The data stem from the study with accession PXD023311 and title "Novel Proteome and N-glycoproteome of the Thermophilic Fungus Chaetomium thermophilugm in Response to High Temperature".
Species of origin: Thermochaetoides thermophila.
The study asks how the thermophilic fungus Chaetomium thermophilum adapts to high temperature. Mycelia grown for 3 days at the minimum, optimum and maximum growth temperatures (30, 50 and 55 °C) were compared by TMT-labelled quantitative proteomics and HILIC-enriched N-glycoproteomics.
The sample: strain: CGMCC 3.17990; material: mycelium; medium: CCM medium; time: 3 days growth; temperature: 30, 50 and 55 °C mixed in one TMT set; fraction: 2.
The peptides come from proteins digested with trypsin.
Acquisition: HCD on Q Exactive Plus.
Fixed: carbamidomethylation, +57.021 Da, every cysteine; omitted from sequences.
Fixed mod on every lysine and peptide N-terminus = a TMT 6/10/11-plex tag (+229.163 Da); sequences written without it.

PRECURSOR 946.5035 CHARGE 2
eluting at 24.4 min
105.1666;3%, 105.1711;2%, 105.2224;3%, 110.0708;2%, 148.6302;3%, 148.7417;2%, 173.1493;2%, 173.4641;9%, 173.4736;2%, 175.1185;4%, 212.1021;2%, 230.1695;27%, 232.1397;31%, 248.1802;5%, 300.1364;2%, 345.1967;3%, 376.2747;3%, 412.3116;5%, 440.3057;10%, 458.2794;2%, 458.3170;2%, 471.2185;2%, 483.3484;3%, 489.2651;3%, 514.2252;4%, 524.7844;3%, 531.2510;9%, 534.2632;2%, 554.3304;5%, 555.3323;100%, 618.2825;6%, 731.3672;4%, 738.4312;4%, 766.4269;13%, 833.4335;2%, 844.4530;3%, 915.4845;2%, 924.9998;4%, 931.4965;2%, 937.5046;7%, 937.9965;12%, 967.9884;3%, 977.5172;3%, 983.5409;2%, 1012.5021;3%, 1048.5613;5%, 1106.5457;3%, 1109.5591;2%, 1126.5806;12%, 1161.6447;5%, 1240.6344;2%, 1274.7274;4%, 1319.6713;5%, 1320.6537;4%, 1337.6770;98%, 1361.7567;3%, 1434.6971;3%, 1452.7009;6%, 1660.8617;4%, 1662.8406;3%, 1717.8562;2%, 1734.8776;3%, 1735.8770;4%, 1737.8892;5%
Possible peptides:
  PLDPNPNALLSPSDGR	confident, 99%
Calculated mass: 1891.0002 Da
Precursor mass error: -4.1 ppm
Share of listed intensity explained: 81%
Source protein: Phosphatidylserine decarboxylase proenzyme 1, mitochondrial (PSD1, G0SGZ1)
Position in protein: 179-194
Organism: Chaetomium thermophilum
Measured neutral mass: 1890.992 Da
Residues whose order the peaks leave open: P1-L2, P6-N7, P12-D14
Matched peaks:
  175.1185 y1
  212.1021 PN internal
  230.1695 whole tag
  232.1397 y2
  412.3116 a2
  440.3057 b2
  514.2252 y5-NH3
  531.2510 y5
  555.3323 b3
  618.2825 y6
  731.3672 y7
  738.4312 a5
  766.4269 b5
  844.4530 y8
  915.4845 y9
  937.5046 prec-H2O++
  937.9965 prec-NH3++
  977.5172 b7
  1012.5021 y10-NH3
  1048.5613 b8
  1109.5591 y11-NH3
  1126.5806 y11
  1161.6447 b9
  1240.6344 y12
  1274.7274 b10
  1319.6713 y13-H2O
  1320.6537 y13-NH3
  1337.6770 y13
  1361.7567 b11
  1434.6971 y14-H2O
  1452.7009 y14
  1660.8617 b14